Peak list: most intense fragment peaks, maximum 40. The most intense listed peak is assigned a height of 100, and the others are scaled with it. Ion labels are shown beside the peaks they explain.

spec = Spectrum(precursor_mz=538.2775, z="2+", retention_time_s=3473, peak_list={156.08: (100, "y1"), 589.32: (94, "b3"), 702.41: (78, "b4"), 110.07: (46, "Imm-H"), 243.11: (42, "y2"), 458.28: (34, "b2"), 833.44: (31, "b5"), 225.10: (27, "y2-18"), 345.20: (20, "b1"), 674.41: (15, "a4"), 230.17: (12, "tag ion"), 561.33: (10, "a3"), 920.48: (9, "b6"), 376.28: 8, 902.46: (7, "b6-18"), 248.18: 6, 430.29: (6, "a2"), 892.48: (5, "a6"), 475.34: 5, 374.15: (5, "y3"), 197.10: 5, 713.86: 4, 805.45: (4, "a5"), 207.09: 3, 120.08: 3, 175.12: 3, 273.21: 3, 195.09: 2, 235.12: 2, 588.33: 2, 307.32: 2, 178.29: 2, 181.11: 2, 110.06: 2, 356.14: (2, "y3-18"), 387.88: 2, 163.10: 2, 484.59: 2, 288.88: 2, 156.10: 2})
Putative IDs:
#1 [+229.1629]-DLMLMSH (prob. 99%)
Mods: a TMT 6/10/11-plex tag on the N-terminus
Elemental formula: C43[13C]4H79N10[15N]O13S2
Explained intensity: 90%
Bond coverage: 6 of 6
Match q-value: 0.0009
Observed mass: 1074.540 Da
Termini: one end was not made by the enzyme

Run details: Organisms in this study: Homo sapiens and Mus musculus. Lysis, reduction/alkylation, SP3 trypsin digestion, TMT isobaric labelling, pooling, offline high pH reversed-phase fractionation; nanoLC C18 with DDA on Orbitrap Fusion Lumos, positive mode. Recorded for this sample: method: TMT isobaric labelling, high pH reversed-phase fractionation, nanoLC-MS/MS DDA; fraction: fraction 11. The digestion used trypsin. Frag. method: HCD.